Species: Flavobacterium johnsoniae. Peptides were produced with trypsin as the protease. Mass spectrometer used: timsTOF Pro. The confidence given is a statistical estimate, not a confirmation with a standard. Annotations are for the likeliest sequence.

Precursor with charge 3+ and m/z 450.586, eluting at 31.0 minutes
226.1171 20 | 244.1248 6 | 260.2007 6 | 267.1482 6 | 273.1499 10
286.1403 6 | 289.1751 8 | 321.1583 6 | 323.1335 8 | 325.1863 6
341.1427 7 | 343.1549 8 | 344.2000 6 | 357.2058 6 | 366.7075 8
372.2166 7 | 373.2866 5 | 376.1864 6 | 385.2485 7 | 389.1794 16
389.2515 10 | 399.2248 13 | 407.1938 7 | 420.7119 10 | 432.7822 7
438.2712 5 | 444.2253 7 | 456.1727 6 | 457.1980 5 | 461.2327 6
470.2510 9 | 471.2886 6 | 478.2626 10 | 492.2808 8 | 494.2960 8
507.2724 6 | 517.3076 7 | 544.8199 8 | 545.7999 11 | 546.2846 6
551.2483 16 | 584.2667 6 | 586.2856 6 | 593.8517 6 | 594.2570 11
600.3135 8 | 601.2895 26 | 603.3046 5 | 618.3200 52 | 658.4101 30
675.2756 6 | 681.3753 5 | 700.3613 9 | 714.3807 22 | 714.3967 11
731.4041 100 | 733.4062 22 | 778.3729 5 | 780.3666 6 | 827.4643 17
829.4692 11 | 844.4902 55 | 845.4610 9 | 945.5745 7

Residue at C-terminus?
Lysine, K.

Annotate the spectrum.
389.25 y(3) | 618.32 y(5) | 731.40 y(6) | 844.49 y(7) | 344.20 y(9)^3+ | 593.85 y(11)^2+ | 407.19 b(4) | 600.31 y(5)-H2O | 601.29 y(5)-NH3 | 714.38 y(6)-NH3 | 357.21 y(6)-H2O^2+ | 827.46 y(7)-NH3 | 389.18 b(4)-H2O

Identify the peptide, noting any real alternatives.
YVGSVILNDNKK 0.99